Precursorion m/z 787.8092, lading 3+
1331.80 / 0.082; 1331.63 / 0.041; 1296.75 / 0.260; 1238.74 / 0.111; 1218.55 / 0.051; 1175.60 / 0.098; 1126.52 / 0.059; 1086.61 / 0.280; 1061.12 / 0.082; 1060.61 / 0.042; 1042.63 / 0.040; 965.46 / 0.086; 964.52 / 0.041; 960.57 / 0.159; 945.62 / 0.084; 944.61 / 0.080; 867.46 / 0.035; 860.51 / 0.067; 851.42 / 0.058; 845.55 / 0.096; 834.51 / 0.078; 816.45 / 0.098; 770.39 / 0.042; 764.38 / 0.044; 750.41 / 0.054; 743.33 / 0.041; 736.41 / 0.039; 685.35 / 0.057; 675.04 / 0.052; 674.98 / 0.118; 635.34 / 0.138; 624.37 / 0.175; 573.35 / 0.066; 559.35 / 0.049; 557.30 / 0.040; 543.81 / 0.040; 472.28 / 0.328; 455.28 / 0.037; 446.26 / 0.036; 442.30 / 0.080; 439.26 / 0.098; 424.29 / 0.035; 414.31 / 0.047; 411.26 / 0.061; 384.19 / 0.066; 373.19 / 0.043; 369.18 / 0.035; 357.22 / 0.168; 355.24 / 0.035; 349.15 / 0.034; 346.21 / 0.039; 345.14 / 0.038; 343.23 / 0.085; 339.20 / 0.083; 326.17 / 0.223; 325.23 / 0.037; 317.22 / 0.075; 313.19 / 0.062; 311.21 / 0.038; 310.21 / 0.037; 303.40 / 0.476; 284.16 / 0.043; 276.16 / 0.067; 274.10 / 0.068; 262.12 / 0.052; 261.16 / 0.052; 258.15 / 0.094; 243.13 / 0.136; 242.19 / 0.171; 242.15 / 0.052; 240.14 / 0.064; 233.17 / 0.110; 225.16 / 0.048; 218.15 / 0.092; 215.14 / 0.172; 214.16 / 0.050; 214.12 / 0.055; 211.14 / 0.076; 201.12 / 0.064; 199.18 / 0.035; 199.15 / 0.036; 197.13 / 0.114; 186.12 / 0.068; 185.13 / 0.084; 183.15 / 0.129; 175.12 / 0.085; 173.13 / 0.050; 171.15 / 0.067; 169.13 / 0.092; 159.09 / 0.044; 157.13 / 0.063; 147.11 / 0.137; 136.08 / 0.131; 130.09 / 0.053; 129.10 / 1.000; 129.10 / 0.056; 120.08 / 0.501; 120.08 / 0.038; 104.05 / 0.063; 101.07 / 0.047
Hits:
  IKTVPLDIGKPIPESTLLEVAK (prob. 99%)
Calculated monoisotopic mass: 2360.3930 Da
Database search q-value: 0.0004
Order not fixed by the main ion series: I1-K2, P5-K10, P11-I12, P13-E14, S15-L17
Explained peaks:
129.10 y1-H2O
130.09 y1-NH3
147.11 y1
201.12 y2-NH3
218.15 y2
225.16 b2-NH3
242.19 b2
317.22 y3
325.23 b3-H2O
343.23 b3
414.31 a4
424.29 b4-H2O
442.30 b4
446.26 y4
543.81 y10 2+
559.35 y5
573.35 b11-NH3 2+
860.51 y8
960.57 y18 2+
1060.61 y20 2+
1061.12 y20 2+ isotope
1086.61 y10
1296.75 y12

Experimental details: Biological source: Drosophila melanogaster. Peptides were generated by digestion with trypsin. Tandem mass spectra were obtained by HCD.